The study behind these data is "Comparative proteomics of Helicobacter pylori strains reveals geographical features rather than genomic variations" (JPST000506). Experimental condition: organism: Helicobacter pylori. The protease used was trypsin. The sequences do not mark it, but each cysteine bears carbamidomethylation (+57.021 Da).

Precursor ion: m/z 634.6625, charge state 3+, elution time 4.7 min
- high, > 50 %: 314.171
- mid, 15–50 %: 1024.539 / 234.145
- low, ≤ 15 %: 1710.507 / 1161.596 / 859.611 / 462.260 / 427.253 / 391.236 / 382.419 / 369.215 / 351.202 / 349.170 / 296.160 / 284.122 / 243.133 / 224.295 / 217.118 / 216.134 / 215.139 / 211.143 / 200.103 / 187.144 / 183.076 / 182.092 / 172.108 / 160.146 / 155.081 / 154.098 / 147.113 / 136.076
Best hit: QATLAQQHATNYLLDSK [good, 90%]
PTMs: none
Calculated mass: 1900.9643 Da
Intensity explained: 48%
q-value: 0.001
Precursor neutral mass: 1900.966 Da
Order not fixed by the main ion series: Q1-A2, T3-Q7, A9-L13
Peak annotations:
147.113 → y1 +K
234.145 → y2 +S
349.170 → y3 +D
462.260 → y4 +L
1024.539 → y9
1161.596 → y10 +H
200.103 → b2 +QA
216.134 → y2-18
217.118 → y2-17
182.092 → b2-18
183.076 → b2-17
284.122 → b3-17
172.108 → a2
187.144 → TL-28 internal
215.139 → TL internal
136.076 → immonium Y